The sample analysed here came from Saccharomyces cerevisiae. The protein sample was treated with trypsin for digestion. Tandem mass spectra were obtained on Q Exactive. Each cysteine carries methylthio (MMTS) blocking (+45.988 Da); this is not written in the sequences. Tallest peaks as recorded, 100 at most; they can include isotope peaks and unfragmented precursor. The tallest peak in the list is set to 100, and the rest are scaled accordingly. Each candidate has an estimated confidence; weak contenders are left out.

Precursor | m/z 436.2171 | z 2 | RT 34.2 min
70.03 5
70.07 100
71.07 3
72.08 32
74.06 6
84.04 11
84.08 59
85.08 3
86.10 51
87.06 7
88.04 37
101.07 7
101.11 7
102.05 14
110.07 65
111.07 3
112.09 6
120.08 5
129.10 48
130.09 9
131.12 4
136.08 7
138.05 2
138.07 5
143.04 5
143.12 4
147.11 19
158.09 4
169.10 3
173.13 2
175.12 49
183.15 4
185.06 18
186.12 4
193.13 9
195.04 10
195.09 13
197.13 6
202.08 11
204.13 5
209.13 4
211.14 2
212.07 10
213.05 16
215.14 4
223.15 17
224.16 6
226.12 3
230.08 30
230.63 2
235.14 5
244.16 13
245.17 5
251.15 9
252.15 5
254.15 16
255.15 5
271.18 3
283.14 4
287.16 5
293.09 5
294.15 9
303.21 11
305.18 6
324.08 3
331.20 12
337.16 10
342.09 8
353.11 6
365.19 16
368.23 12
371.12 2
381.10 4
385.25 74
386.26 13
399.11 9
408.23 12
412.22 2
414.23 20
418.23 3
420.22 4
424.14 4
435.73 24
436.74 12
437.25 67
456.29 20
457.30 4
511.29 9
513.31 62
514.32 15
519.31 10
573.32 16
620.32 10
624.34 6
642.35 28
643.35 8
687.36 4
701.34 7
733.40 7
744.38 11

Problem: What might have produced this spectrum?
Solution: DNEGAPLR (99%)

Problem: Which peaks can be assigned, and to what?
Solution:
| m/z | ion |
|---|---|
| 175.12 | y1 |
| 385.25 | y3 |
| 456.29 | y4 |
| 513.31 | y5 |
| 642.35 | y6 |
| 230.08 | b2 |
| 158.09 | y1-NH3 |
| 271.18 | y2-NH3 |
| 368.23 | y3-NH3 |
| 624.34 | y6-H2O |
| 212.07 | b2-H2O |
| 213.05 | b2-NH3 |
| 342.09 | b3-NH3 |
| 399.11 | b4-NH3 |
| 88.04 | a1 |
| 202.08 | a2 |
| 169.10 | AP internal |
| 183.15 | PL-CO internal |
| 211.14 | PL internal |
| 226.12 | GAP internal |
| 70.07 | imm. P |
| 84.04 | imm. E-H2O |
| 86.10 | imm. L/I |
| 87.06 | imm. N |
| 102.05 | imm. E |
| 112.09 | imm. R-NH3 |
| 71.07 | imm. P iso1 |
| 386.26 | y3 iso1 |
| 457.30 | y4 iso1 |
| 514.32 | y5 iso1 |
| 643.35 | y6 iso1 |

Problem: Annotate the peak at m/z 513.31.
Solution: Peak m/z 513.31 -> y5: the last 5 residues (GAPLR), charge 1+.

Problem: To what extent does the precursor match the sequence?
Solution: The m/z calculates to 436.2170, so the error is +0.1 ppm.

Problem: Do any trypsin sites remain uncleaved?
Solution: Missed sites: 0.

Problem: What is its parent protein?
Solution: Protein SAN1 (SAN1, P22470), residues 201 to 208.